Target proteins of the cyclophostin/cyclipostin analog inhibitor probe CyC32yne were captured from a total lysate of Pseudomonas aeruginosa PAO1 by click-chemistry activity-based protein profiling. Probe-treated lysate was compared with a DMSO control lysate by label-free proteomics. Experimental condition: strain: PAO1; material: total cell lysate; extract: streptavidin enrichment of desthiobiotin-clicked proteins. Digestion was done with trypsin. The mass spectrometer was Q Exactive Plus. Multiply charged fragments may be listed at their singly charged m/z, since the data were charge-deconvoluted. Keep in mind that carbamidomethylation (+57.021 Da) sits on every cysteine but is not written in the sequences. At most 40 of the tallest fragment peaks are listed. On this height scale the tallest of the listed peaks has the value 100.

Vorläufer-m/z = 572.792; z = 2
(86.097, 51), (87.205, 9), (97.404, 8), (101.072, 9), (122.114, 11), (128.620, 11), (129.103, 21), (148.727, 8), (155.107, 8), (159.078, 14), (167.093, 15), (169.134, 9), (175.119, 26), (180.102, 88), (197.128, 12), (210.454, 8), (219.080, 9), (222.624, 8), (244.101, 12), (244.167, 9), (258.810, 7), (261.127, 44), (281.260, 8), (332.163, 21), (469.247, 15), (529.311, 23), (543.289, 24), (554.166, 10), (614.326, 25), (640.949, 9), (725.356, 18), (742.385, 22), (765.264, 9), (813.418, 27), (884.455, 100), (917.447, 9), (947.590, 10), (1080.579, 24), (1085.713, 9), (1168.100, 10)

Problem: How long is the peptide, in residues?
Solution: It contains 11 residues.

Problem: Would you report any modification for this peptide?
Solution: Reportable modification: yes; oxidation on M2.

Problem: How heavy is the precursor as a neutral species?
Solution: Using (m/z − 1.00728) × 2, the mass is 1143.569 Da.

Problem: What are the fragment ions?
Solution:
- 86.10: immonium L/I
- 101.07: immonium Q
- 129.10: y1-18
- 197.13: b2-64
- 219.08: int. M(+15.99)A
- 244.17: y2
- 261.13: b2
- 332.16: b3
- 469.25: y4-17
- 543.29: y5
- 614.33: y6
- 725.36: y7-17
- 742.39: y7
- 813.42: y8
- 884.46: y9

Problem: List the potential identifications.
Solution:
* LM(+15.99)AAQAGQNPK - 0.99

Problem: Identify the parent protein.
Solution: DNA-binding transcriptional repressor AcrR (mexL, A0A069Q5N9), residues 116 to 126; it is shared, with other genes numbering 1.

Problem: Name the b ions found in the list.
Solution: b2 and b3.